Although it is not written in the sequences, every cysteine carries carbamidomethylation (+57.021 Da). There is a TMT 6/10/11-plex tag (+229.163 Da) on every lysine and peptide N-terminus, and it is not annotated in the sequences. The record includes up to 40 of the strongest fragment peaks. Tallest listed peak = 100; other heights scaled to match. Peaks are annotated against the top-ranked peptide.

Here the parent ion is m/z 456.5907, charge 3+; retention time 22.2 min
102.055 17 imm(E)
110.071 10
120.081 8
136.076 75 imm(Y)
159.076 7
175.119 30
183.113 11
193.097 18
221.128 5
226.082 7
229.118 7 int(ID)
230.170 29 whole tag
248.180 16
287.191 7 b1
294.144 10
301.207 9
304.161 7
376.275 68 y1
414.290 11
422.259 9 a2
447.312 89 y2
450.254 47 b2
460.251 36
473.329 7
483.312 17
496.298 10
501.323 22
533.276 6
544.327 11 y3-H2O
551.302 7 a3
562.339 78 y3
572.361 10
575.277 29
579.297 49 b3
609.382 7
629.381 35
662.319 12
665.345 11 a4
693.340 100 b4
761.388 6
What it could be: {"GYENIDAK": "confident"}
Calculated monoisotopic mass: 1366.7498 Da
Backbone bonds with an ion: 7 of 7
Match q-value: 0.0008
Source protein: UDP-N-acetylglucosamine 1-carboxyvinyltransferase (murA, A0ABX6NIE7)
Location: 400-407
Residues whose order the peaks leave open: none
Probable second peptide in the scan: ALSAGYDGVER, charge 3, m/z 456.24; its peaks: 175.12 y1 | 304.16 y2 | 414.29 b2 | 460.25 y4 | 501.32 b3 | 572.36 b4 | 575.28 y5 | 629.38 b5

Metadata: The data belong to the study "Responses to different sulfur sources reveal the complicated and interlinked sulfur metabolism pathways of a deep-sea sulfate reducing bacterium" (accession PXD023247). The biological material was derived from Oceanidesulfovibrio marinus. A sulfate-reducing bacterium isolated from deep-sea cold seep sediment was grown in sulfate-reducing medium with different added sulfur sources (sulfate, thiosulfate, sulfite, sulfide) or incubated in situ at a cold seep versus the laboratory, and its proteome was compared by TMT-labelled quantitative proteomics. The runs are high-pH reverse-phase fractions of a pooled TMT-labelled peptide mixture. Recorded for this sample: run type: fraction series; strain: CS1; material: cells. The peptides result from digestion with trypsin. Fragmentation was carried out by HCD, with Q Exactive Plus as the instrument.